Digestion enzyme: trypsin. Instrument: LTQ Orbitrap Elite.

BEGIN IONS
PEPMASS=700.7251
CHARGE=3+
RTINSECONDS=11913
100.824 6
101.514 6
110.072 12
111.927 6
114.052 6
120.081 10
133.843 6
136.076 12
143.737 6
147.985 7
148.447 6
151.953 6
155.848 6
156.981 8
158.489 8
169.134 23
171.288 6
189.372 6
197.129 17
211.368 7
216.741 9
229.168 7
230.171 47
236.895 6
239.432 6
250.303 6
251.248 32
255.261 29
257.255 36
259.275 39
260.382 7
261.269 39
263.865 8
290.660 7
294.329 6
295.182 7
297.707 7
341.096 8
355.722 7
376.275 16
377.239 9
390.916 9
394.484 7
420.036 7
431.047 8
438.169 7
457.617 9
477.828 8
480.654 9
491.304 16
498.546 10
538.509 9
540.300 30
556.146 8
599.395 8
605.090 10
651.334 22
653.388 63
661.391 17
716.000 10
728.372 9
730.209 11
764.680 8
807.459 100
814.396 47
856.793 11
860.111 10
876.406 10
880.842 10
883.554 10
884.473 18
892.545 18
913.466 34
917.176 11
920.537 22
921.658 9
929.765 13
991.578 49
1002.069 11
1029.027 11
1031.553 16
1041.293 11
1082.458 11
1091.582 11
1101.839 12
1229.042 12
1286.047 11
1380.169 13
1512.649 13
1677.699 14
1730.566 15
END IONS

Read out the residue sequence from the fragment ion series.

A precursor at m/z 700.7251 with charge 3+ means a neutral mass of 2099.153 Da.

Here is the y series, read from the C-terminus and starting from water plus a proton (19.018):
y1 376.275: +357.257 = K(+229.16)
y2 491.304: +115.029 = D
y3 651.334: +160.030 = C(+57.02)
y4 814.396: +163.062 = Y
y5 913.466: +99.070 = V
The gap from the last y ion to the whole peptide (MH+) is 1186.69, which corresponds to unidentified residues

b ladder, read from the N-terminal end, beginning with a proton (1.007):
b1 377.239: +376.232 = F with the terminal +229.16
b2 540.300: +163.061 = Y
b3 653.388: +113.088 = L/I
b5 807.459: +154.071 = possibly G + P (order not shown)
b6 920.537: +113.078 = L/I
b7 991.578: +71.041 = A

Across the two ladders, b 991.578 to the complement of y 913.466: 196.12 = possibly P + V (order not shown)

Partial sequence: [+229.1629]-FYL[154.071 Da]LA[196.12 Da]VYC[+57.0215]DK[+229.1629]. L stands for leucine or isoleucine, which have the same mass.

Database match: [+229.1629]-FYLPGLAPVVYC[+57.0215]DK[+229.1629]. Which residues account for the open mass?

PG weighs 154.074, for the gap of 154.071.
PV weighs 196.121, for the gap of 196.12.
The peptide's calculated mass is 2099.153 Da.

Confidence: 99%
Fragment annotation: {"120.081": "immonium F", "136.076": "immonium Y", "230.171": "whole tag", "376.275": "y1", "377.239": "b1", "491.304": "y2", "540.300": "b2", "651.334": "y3", "653.388": "b3", "807.459": "b5", "814.396": "y4", "892.545": "a6", "913.466": "y5", "920.537": "b6", "991.578": "b7", "1091.582": "y7-H2O"}